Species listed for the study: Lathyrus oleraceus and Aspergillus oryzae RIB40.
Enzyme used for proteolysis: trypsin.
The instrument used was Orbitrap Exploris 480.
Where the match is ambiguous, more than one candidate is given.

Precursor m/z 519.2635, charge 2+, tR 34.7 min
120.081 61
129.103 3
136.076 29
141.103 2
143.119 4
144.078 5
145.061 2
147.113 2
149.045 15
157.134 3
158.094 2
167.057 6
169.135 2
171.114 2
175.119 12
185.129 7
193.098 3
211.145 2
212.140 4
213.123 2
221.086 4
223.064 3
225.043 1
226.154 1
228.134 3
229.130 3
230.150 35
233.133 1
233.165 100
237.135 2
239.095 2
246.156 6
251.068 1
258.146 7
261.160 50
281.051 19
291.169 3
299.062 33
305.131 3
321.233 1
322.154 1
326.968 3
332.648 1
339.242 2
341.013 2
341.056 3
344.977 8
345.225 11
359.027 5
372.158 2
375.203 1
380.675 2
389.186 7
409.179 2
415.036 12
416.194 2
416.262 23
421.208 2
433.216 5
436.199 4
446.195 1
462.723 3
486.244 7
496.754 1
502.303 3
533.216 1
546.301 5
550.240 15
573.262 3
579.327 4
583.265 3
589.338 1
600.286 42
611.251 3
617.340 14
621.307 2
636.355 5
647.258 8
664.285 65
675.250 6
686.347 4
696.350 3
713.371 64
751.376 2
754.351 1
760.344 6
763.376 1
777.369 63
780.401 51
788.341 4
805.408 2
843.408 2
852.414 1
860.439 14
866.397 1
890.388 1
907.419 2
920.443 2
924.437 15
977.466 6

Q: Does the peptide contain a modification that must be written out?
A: Yes. To be listed: oxidation on M7.

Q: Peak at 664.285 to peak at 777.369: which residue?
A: Gap 113.084: leucine or isoleucine (L/I), residue mass 113.084.

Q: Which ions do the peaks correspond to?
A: 175.119 y1, 322.154 y2, 436.199 y3, 550.240 y4, 664.285 y5, 332.648 y5^2, 777.369 y6, 389.186 y6^2, 924.437 y7, 462.723 y7^2, 261.160 b2, 158.094 y1-17, 305.131 y2-17, 486.244 y4-64, 533.216 y4-17, 600.286 y5-64, 647.258 y5-17, 713.371 y6-64, 760.344 y6-17, 380.675 y6-17^2, 860.439 y7-64, 907.419 y7-17, 233.165 a2, 228.134 internal IN, 375.203 internal FIN, 120.081 immonium F

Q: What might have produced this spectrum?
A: LFINNNM(ox)R - high, 99%

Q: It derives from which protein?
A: DNA, SC005 (AO090005000254, Q2USX2, Aspergillus oryzae), residues 825 to 832.

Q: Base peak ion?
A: You are looking at a2 at m/z 233.165, which corresponds to the first 2 residues (LF), charge 1+, minus CO.

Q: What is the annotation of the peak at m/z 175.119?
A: That peak, m/z 175.119, is y1: the last residue (R), charge 1+.

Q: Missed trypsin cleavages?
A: Zero missed sites.